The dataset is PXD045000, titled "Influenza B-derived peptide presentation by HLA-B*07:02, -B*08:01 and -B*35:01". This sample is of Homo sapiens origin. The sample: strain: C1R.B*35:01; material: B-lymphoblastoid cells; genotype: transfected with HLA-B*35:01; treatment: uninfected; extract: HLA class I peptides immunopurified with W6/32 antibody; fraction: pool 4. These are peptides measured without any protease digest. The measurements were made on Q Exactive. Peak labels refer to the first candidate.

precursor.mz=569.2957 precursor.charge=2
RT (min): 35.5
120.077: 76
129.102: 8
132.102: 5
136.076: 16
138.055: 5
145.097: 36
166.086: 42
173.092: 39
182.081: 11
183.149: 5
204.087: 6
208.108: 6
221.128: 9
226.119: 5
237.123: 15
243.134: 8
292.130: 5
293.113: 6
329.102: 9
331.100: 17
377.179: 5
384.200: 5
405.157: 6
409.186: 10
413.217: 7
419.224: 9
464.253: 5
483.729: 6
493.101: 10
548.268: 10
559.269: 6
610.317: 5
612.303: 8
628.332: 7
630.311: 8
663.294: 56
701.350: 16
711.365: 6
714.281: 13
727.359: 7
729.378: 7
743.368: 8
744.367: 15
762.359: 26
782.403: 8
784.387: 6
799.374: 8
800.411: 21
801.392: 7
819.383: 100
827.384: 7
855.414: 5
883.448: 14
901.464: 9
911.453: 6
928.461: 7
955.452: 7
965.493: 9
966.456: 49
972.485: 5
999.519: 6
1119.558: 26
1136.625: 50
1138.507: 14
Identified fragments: y1 +F (166.09) | y2 +A (237.12) | y9 (965.49) | b2 +TA (173.09) | b5 +EEK (559.27) | b6 +A (630.31) | b7 +A (701.35) | b8 +V (800.41) | b9 +T (901.46) | b10 +A (972.49) | y4-H2O (419.22) | b6-H2O (612.30) | b8-H2O (782.40) | b9-H2O (883.45) | a2 (145.10)
Best candidate: TAEEKAAVTAF
Probability correct: 0.99
Modified residues: none; Intensity explained: 26%; Protein match: Hemoglobin subunit beta (HBB, P02070); Residues whose order the peaks leave open: T1-A2, E3-K5